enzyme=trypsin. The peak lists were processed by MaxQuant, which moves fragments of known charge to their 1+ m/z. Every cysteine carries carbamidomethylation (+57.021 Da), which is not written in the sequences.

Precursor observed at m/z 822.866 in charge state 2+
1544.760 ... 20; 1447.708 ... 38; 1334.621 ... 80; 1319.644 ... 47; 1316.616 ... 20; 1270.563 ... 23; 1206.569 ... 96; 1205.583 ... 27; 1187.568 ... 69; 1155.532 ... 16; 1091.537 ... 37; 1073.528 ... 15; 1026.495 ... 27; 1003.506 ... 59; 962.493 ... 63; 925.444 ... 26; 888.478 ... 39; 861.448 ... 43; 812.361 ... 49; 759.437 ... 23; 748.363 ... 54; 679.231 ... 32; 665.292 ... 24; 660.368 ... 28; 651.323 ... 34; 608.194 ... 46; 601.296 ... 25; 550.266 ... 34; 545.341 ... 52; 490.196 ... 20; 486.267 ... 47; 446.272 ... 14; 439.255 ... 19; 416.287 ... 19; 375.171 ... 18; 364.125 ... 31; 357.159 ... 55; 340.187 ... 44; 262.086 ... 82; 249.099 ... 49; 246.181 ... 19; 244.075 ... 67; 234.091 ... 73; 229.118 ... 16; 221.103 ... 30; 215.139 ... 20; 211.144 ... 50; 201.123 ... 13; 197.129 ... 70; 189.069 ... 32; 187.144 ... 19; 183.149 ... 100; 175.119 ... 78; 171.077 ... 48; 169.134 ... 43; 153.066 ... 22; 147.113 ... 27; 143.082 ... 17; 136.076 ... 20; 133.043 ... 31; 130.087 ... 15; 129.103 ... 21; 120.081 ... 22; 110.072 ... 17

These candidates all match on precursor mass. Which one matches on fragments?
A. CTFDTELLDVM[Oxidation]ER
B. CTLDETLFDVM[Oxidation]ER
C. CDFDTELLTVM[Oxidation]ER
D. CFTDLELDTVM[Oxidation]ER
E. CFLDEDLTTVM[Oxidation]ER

B. Compare the matched b and y ions: 4 for A, 11 for B, 3 for C, 3 for D and 3 for E.

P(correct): 99%
Fragment matches: 175.12 y_1 +R; 550.27 y_4 +VM[Oxidation]E; 665.29 y_5 +D; 812.36 y_6 +F; 925.44 y_7 +L; 1026.50 y_8 +T; 1155.53 y_9 +E; 1270.56 y_10 +D; 262.09 b_2 +CT; 375.17 b_3 +L; 490.20 b_4 +D; 486.27 y_4-CH4SO; 601.30 y_5-CH4SO; 748.36 y_6-CH4SO; 861.45 y_7-CH4SO; 962.49 y_8-CH4SO; 1091.54 y_9-CH4SO; 1206.57 y_10-CH4SO; 1319.64 y_11-CH4SO; 244.08 b_2-H2O; 357.16 b_3-H2O; 133.04 a_1; 234.09 a_2; 120.08 immonium F